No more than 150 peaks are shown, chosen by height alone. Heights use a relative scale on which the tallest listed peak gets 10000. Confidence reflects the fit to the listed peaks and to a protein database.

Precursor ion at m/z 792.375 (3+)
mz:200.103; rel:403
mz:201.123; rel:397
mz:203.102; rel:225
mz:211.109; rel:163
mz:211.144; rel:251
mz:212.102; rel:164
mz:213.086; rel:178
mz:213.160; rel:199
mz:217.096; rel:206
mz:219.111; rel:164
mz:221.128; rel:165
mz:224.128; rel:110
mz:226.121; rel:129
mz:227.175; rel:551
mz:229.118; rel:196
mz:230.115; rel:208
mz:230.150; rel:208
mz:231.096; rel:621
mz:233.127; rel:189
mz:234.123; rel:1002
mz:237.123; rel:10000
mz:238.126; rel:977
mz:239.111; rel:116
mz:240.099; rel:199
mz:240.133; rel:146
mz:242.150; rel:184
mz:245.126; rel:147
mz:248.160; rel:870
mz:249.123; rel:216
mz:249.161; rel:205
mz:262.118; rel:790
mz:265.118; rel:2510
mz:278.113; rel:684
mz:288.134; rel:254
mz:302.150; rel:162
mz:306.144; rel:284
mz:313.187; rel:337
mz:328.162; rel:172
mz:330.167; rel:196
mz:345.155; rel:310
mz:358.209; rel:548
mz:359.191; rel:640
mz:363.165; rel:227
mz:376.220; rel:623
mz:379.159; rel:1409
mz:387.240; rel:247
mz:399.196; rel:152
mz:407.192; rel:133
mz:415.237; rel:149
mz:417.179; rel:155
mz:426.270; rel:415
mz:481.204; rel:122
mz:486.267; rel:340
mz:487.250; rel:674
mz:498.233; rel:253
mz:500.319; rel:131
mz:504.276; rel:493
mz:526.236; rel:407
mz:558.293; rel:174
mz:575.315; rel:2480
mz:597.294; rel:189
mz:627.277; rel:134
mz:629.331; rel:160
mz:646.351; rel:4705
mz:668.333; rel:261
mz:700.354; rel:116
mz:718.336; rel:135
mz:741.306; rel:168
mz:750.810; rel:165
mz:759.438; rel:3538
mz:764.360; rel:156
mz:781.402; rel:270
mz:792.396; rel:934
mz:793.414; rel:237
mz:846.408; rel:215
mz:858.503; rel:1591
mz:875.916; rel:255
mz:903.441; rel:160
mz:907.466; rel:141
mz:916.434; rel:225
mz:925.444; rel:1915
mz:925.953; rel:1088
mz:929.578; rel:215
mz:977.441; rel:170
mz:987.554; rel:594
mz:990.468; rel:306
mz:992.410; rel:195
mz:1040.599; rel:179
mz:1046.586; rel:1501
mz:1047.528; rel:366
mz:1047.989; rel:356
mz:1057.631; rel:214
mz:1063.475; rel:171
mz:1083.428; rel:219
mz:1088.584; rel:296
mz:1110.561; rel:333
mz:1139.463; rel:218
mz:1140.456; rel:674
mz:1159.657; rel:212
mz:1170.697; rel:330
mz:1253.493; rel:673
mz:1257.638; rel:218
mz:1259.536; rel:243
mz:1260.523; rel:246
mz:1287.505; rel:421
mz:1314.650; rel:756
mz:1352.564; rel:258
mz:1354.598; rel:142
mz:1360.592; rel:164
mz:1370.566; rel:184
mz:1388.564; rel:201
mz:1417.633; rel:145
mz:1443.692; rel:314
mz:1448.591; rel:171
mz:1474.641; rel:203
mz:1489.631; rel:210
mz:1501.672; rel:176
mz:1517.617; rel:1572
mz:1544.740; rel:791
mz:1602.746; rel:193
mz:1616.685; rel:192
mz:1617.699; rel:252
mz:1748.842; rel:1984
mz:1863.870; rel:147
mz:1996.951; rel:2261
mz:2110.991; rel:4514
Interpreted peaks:
y2: 248.160
y3: 376.220
y4: 504.276
y5: 575.315
y6: 646.351
y7: 759.438
y8: 858.503
y9: 987.554
y10: 1088.584
y13: 1443.692
y14: 1544.740
y15^2: 846.408
y16: 1748.842
y17^2: 925.444
y18: 1996.951
y19: 2110.991
b2: 265.118
b3: 379.159
b4: 526.236
b5: 627.277
b9: 1083.428
b10: 1140.456
b11: 1287.505
b12: 1388.564
b13: 1517.617
b14: 1616.685
y2-H2O: 230.150
y3-H2O: 358.209
y3-NH3: 359.191
y4-H2O: 486.267
y4-NH3: 487.250
y5-NH3: 558.293
y6-NH3: 629.331
y14-NH3^2: 764.360
y17-H2O^2: 916.434
y18-NH3^2: 990.468
b12-H2O: 1370.566
a2: 237.123
a4: 498.233
a11: 1259.536
int AQ: 200.103
int EV-CO: 201.123
int TE-CO: 203.102
int EV-H2O: 211.109
int QT-H2O: 212.102
int TE-H2O: 213.086
int VL: 213.160
int FT-CO: 221.128
int EV: 229.118
int QT: 230.115
int TE: 231.096
int NF-CO: 234.123
int FT: 249.123
int NF: 262.118
int YN: 278.113
int FTG-H2O: 288.134
int FTG: 306.144
int AQQ: 328.162
int TEV: 330.167
int NFT-H2O: 345.155
int NFT: 363.165
int AAQQ: 399.196
int TGFT: 407.192
a2 iso1: 238.126
y2 iso1: 249.161
y17^2 iso1: 925.953
b14 iso1: 1617.699
Call: TYNFTGFTEGFTEVLAAQQTK, carrying a sodium ion in place of a proton (+21.982 Da) at an undetermined site, 90%
Observed mass: 2374.103 Da

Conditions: The study's record names Synechococcus sp. and Picosynechococcus sp. PCC 7002. Experimental condition: strain: PCC 7002; material: cells; medium: A+ medium, 37 °C, continuous light; treatment: biotin-phenol 2.5 mM 30 min then H2O2 10 mM 1 min (APEX2 labelling); extract: streptavidin enrichment of biotinylated proteins, on-bead trypsin digest. Digestion of the proteins employed trypsin. Recorded on Q Exactive HF-X. Charge deconvolution was applied to those fragments whose charge was readable.